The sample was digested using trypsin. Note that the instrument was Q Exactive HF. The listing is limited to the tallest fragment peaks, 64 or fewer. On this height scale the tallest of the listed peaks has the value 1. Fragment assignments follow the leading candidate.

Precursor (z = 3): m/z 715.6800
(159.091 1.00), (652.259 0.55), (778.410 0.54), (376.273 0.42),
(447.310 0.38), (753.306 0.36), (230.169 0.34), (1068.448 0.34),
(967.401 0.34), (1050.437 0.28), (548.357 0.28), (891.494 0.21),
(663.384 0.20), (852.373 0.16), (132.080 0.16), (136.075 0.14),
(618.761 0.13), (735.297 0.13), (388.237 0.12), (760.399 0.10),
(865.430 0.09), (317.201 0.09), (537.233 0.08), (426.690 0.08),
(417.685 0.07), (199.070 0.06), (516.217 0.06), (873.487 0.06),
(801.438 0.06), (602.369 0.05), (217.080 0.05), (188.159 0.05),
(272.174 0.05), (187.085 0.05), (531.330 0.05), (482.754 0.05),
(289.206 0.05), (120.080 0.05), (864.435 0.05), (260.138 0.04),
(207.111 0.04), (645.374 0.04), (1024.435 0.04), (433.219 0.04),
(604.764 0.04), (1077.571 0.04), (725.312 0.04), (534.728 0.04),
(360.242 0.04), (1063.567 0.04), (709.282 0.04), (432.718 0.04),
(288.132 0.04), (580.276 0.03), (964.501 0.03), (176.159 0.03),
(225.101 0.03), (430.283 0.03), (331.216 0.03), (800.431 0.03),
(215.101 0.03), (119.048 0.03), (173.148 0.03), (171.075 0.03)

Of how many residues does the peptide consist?
Number of residues: 15.

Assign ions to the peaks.
376.273: y1 +K[TMT6plex]
447.310: y2 +A
548.357: y3 +T
663.384: y4 +D
778.410: y5 +D
891.494: y6 +L
1077.571: y7 +W
317.201: b1 +[TMT6plex]-S
388.237: b2 +A
537.233: b3 +C[Methylthio]
652.259: b4 +D
753.306: b5 +T
852.373: b6 +V
967.401: b7 +D
1068.448: b8 +T
430.283: y2-NH3
531.330: y3-NH3
645.374: y4-H2O
760.399: y5-H2O
873.487: y6-H2O
735.297: b5-H2O
1050.437: b8-H2O
289.206: a1
360.242: a2
725.312: a5
199.070: DT-H2O internal
215.101: VD internal
217.080: DT internal
260.138: TW-CO internal
288.132: TW internal
159.091: imm(W)
230.169: tag ion

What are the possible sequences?
[TMT6plex]-SAC[Methylthio]DTVDTWLDDTAK[TMT6plex] [very high]